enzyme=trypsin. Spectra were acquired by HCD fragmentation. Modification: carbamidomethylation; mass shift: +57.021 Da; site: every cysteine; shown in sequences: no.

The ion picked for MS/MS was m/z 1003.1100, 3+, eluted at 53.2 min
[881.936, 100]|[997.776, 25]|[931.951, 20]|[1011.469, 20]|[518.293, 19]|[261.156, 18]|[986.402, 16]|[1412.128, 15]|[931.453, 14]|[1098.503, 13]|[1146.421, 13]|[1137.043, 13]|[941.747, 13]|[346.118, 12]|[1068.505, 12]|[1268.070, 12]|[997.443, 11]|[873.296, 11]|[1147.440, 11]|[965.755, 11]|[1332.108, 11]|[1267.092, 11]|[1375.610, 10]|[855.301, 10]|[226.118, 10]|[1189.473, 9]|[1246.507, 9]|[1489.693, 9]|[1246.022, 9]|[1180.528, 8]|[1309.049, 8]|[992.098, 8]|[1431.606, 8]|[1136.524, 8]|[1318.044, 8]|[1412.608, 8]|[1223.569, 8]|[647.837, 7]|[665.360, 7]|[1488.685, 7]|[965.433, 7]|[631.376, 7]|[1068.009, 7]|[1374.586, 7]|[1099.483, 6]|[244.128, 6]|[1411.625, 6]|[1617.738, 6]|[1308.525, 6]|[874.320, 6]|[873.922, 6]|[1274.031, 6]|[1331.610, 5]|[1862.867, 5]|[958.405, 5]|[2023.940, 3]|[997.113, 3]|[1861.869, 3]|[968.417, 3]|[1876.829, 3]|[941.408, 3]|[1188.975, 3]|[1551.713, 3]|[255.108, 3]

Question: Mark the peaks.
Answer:
- 261.16: y2
- 518.29: y5
- 631.38: y6
- 1861.87: y15
- 931.45: y15^2
- 1011.47: y16^2
- 1068.01: y17^2
- 1136.52: y18^2
- 1223.57: y20^2
- 1267.09: y21^2
- 1331.61: y22^2
- 1411.63: y23^2
- 346.12: b3
- 986.40: b9
- 1146.42: b10
- 1188.98: b19^2
- 1274.03: b21^2
- 244.13: y2-NH3
- 873.92: y14-H2O^2
- 855.30: b8-H2O
- 1308.53: b22-H2O^2
- 1309.05: b22-NH3^2
- 958.41: a9
- 997.11: p-H2O^3
- 997.44: p-NH3^3
- 931.95: y15^2 M+1
- 997.78: p-NH3^3 M+1
- 1068.51: y17^2 M+1
- 1332.11: y22^2 M+1
- 1412.13: y23^2 M+1
- 1862.87: y15 M+1

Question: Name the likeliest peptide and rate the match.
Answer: NACESSSHICPYCNREFTYIGSLNK
Chance of being right: 99%